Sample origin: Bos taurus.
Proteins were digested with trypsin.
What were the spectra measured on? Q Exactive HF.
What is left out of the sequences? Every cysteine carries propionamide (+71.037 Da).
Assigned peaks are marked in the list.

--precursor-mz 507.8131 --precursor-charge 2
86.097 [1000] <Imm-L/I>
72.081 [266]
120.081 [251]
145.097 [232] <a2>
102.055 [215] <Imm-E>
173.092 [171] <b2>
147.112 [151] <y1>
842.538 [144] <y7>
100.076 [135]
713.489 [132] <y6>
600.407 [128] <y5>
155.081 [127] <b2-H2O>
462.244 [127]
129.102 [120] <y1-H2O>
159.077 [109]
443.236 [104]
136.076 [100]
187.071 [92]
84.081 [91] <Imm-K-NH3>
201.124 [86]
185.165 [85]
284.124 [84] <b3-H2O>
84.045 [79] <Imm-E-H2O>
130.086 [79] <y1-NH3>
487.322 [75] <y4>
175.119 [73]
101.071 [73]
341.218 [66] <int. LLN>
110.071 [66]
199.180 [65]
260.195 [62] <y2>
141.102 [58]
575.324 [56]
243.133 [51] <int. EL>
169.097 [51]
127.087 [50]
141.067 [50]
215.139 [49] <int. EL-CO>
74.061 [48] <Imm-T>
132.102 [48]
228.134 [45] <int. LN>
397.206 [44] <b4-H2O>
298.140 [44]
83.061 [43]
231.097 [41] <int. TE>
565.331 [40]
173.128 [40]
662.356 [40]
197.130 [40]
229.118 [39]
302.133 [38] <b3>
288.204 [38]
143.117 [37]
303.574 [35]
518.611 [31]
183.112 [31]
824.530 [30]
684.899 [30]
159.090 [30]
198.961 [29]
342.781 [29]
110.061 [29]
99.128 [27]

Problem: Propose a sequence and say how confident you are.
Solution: ATELLNLLK (high)

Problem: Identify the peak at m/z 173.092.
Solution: m/z 173.092 is assigned as b2, that is, the first 2 residues (AT), charge 1+.

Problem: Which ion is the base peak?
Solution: The annotation at m/z 86.097 is Imm-L/I, which stands for the immonium ion of leucine or isoleucine.

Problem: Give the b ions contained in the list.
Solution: b2 and b3.

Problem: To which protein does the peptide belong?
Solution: Adaptor related protein complex 5 subunit zeta 1 (AP5Z1, A0AAA9TCS9), residues 787 to 795 (not unique: other genes encoding it, 1).